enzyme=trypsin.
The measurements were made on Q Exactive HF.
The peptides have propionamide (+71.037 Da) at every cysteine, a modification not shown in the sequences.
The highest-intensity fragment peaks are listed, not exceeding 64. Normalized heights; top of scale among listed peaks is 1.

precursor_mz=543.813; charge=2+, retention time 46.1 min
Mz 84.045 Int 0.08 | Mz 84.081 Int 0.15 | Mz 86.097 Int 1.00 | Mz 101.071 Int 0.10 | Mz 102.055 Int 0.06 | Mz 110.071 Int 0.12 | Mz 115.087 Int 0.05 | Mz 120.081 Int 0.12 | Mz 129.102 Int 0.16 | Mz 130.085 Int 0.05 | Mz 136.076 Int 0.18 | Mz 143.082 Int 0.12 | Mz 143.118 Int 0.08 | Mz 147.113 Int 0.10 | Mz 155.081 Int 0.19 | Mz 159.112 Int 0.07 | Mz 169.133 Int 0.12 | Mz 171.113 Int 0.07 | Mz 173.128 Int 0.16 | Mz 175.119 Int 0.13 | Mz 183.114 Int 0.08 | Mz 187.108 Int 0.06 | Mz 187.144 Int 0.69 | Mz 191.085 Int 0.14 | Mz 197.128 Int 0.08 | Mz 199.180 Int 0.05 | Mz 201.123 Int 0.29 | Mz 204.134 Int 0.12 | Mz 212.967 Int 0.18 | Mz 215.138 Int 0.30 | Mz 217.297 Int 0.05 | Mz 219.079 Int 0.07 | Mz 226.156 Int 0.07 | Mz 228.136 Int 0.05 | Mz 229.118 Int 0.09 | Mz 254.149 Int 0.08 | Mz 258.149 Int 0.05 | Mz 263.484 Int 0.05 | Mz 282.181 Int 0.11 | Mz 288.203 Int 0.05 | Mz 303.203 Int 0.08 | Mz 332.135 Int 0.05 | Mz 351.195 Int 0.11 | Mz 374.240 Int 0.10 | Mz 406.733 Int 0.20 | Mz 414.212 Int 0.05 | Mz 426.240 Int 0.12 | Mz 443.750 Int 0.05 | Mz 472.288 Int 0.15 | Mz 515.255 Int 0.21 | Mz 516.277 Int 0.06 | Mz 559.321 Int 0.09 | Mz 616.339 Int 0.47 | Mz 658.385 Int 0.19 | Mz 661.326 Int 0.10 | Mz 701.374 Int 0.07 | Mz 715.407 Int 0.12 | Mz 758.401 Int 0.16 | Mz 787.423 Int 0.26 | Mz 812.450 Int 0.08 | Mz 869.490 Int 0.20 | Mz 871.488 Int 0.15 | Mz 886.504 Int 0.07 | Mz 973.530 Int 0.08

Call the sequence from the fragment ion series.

Since the precursor at m/z 543.813 has charge 2+, its neutral mass is 1085.611 Da.

y series (read from the C-terminus; start 19.018, water plus a proton):
y1 147.113: +128.095 = K
y2 204.134: +57.021 = G
y3 303.203: +99.069 = V
y4 374.240: +71.037 = A
y(n) 658.385: +284.145 = possibly F + H, or Q + R
y(n) 787.423: +129.038 = E
y(n) 886.504: +99.081 = V
y(n) 973.530: +87.026 = S
Delta mass, final y ion to intact peptide (MH+): 113.09 = L/I

These steps get as far as LSVE(284.145 Da)AVGK, leaving the gaps open. Read L as L or I.

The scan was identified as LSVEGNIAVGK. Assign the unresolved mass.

GNI accounts for the 284.145 gap (calc. 284.148).
The whole peptide comes to 1085.608 Da, against 1085.611 measured.

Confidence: 99%
Assigned peaks: Imm-E-H2O at 84.045 | Imm-K-NH3 at 84.081 | Imm-L/I at 86.097 | Imm-E at 102.055 | y1-H2O at 129.102 | y1-NH3 at 130.085 | y1 at 147.113 | a2 at 173.128 | b2-H2O at 183.114 | y2-NH3 at 187.108 | b2 at 201.123 | y2 at 204.134 | internal-AVG at 228.136 | b3-H2O at 282.181 | y3 at 303.203 | y4 at 374.240 | y9 2+ at 443.750 | y7 at 658.385 | y8 at 787.423 | y9 at 886.504 | y10 at 973.530